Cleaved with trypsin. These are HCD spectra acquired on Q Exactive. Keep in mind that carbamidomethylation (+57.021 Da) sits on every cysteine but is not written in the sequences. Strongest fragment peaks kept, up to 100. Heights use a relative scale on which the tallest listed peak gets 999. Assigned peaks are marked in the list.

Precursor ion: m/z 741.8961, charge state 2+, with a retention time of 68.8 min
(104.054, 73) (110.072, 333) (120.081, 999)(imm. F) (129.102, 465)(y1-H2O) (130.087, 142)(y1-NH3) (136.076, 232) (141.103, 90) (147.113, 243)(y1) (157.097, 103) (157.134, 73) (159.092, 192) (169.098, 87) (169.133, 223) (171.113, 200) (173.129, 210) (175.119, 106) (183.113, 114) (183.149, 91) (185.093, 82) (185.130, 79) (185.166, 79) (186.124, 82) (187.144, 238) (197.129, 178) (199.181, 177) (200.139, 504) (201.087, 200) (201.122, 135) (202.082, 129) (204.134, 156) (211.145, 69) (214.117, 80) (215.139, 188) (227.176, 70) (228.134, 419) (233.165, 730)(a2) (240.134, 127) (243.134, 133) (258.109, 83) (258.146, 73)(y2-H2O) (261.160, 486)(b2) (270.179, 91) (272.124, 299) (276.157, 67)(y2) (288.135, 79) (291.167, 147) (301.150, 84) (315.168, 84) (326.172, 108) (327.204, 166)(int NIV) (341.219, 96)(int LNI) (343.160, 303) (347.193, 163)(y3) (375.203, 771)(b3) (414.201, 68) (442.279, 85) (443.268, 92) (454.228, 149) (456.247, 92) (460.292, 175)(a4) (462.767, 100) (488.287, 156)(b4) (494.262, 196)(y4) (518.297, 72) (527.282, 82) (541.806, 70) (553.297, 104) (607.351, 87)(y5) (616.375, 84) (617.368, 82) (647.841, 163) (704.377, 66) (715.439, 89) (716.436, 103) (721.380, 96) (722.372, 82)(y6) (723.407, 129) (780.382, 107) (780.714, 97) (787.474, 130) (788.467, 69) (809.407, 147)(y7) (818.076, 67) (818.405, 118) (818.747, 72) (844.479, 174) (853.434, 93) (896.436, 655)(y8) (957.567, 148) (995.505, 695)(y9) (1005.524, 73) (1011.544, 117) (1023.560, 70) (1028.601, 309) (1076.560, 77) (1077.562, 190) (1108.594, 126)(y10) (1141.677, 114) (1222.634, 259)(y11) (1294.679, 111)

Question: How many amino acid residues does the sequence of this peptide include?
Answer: The peptide is 13 residues long.

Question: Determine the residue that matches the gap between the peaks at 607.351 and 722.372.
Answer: A difference of 115.021 is observed; it matches aspartate (D), residue mass 115.027.

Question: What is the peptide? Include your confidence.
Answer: {"FLNIVSSDIFAEK": "99%"}
Probably mixed in: AEAAIAIEVGEALVK, charge 2, m/z 742.42; its peaks: b2 201.09, b3 272.12, b4 343.16, b5 456.25, b6 527.28, y7 715.44, y8 844.48, y9 957.57, y10 1028.60, y11 1141.68